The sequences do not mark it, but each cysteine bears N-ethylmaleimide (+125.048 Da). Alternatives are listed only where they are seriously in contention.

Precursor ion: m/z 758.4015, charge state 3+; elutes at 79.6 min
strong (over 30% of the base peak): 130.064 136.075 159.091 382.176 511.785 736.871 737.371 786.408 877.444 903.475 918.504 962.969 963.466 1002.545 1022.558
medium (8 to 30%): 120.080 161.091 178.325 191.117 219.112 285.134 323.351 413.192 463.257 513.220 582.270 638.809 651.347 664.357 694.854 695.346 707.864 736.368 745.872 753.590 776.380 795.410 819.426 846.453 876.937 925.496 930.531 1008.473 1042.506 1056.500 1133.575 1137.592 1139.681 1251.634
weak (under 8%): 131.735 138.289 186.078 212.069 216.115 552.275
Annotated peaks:
- 925.50: y8
- 463.26: y8²⁺
- 1022.56: y9
- 511.79: y9²⁺
- 1137.59: y10
- 552.28: b5
- 651.35: b6
- 819.43: b8
- 918.50: b9
- 1251.63: b12
- 120.08: Imm-F
Putative IDs:
1. SVLHDVPAVFADPPQIIDSPR (prob. 0.90)
Modifications: none | Chemical formula: C103H161N27O31 | Theoretical neutral mass: 2272.1852 Da | Backbone bonds with an ion: 7 of 20 | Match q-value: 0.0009 | Taxon: Rhodotorula toruloides

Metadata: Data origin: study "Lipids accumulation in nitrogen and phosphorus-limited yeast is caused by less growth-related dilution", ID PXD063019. Species listed for the study: Yarrowia lipolytica and Rhodotorula toruloides. Sample details: strain: IFO0880; material: cells; method: label-free data-dependent acquisition, Orbitrap Fusion Lumos. The digesting enzyme was trypsin. Fragmentation by HCD.